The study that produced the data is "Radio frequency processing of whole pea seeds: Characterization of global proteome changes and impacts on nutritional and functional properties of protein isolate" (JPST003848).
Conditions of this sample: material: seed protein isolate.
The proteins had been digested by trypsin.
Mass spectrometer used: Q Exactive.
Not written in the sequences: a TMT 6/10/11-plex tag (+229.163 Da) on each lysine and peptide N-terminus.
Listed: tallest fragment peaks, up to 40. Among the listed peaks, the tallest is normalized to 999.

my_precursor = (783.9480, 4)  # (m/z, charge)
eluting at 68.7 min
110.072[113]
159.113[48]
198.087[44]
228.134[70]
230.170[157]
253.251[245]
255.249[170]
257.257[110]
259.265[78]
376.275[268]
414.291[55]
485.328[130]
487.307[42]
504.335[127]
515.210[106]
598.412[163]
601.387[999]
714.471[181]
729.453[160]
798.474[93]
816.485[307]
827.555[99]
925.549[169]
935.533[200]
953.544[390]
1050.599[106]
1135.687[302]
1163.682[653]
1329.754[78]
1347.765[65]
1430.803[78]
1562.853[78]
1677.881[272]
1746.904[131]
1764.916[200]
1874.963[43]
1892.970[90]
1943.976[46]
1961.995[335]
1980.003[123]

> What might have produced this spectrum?
#1 AIAIMSHPIPSTNDSQSVQVILPQK (confidence 99%)

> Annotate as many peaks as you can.
  376.275 y(1)
  504.335 y(2)
  601.387 y(3)
  714.471 y(4)
  827.555 y(5)
  414.291 b(2)
  485.328 b(3)
  598.412 b(4)
  729.453 b(5)
  816.485 b(6)
  953.544 b(7)
  1050.599 b(8)
  1163.682 b(9)
  1347.765 b(11)
  1562.853 b(13)
  1677.881 b(14)
  1764.916 b(15)
  1892.970 b(16)
  1980.003 b(17)
  487.307 y(2)-NH3
  798.474 b(6)-H2O
  935.533 b(7)-H2O
  1329.754 b(11)-H2O
  1430.803 b(12)-H2O
  1746.904 b(15)-H2O
  1874.963 b(16)-H2O
  1961.995 b(17)-H2O
  925.549 a(7)
  1135.687 a(9)
  228.134 internal VQ
  515.210 internal PSTND
  110.072 imm(H)
  230.170 cleaved tag

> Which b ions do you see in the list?
b2, b3, b4, b5, b6, b7, b8, b9, b11, b13, b14, b15, b16 and b17.

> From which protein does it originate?
Guanosine nucleotide diphosphate dissociation inhibitor (KIW84_071644, A0A9D4VKR1, Pisum sativum), residues 301 to 325.

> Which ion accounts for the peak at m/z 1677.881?
The peak at m/z 1677.881 is b(14): the first 14 residues (AIAIMSHPIPSTND), charge 1+.

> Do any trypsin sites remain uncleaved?
No, none.